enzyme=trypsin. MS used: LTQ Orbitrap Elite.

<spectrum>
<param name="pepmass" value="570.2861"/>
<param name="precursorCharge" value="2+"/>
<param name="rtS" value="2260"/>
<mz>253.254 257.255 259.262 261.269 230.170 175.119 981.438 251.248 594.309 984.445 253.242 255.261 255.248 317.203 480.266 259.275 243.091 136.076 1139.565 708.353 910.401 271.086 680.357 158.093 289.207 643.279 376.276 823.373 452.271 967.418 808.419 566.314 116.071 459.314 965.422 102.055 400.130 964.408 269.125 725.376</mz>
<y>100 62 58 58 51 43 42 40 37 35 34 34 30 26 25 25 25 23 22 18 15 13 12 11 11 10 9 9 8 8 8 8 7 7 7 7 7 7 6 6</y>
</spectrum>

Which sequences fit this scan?
- [TMT6plex]-SYNNQER (0.98)

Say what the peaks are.
230.170 → cleaved tag
175.119 → y1
594.309 → b3
317.203 → b1
480.266 → b2
136.076 → Imm-Y
1139.565 → parent
708.353 → b4
680.357 → a4
158.093 → y1-NH3
289.207 → a1
643.279 → y5-NH3
823.373 → y6
452.271 → a2
566.314 → a3
102.055 → Imm-E

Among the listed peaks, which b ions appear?
b1, b2, b3 and b4.

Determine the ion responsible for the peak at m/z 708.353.
m/z 708.353 = b4; the first 4 residues (SYNN), charge 1+.

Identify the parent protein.
Elongation factor 1-beta (MGAL_10B089654, A0A8B6H785), residues 88 to 94.